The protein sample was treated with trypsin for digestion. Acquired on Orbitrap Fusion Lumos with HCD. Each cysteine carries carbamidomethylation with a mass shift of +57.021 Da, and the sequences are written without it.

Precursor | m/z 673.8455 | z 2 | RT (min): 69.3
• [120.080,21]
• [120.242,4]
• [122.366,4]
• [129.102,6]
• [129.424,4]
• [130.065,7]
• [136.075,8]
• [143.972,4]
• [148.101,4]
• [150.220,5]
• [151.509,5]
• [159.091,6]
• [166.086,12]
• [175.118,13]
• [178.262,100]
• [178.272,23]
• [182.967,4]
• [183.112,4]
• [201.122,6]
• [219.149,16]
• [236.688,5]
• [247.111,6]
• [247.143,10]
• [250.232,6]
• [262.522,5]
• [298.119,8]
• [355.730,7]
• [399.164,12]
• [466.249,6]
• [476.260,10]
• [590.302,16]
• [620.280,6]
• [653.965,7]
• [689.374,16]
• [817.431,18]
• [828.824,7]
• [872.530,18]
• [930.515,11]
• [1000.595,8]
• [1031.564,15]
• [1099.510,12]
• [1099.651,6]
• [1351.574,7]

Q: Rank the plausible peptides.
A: EWTLQVNPFGR (confidence 99%)

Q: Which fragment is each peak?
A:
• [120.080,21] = F immonium
• [120.242,4] = n/a
• [122.366,4] = n/a
• [129.102,6] = n/a
• [129.424,4] = n/a
• [130.065,7] = n/a
• [136.075,8] = n/a
• [143.972,4] = n/a
• [148.101,4] = n/a
• [150.220,5] = n/a
• [151.509,5] = n/a
• [159.091,6] = W immonium
• [166.086,12] = n/a
• [175.118,13] = y1
• [178.262,100] = n/a
• [178.272,23] = n/a
• [182.967,4] = n/a
• [183.112,4] = n/a
• [201.122,6] = n/a
• [219.149,16] = n/a
• [236.688,5] = n/a
• [247.111,6] = n/a
• [247.143,10] = n/a
• [250.232,6] = n/a
• [262.522,5] = n/a
• [298.119,8] = b2-H2O
• [355.730,7] = n/a
• [399.164,12] = b3-H2O
• [466.249,6] = n/a
• [476.260,10] = y4
• [590.302,16] = y5
• [620.280,6] = n/a
• [653.965,7] = n/a
• [689.374,16] = y6
• [817.431,18] = y7
• [828.824,7] = n/a
• [872.530,18] = n/a
• [930.515,11] = y8
• [1000.595,8] = n/a
• [1031.564,15] = y9
• [1099.510,12] = n/a
• [1099.651,6] = n/a
• [1351.574,7] = n/a

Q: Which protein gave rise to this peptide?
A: Family with sequence similarity 185 member A (FAM185A, A0A096MZL5, Papio anubis), residues 66 to 76.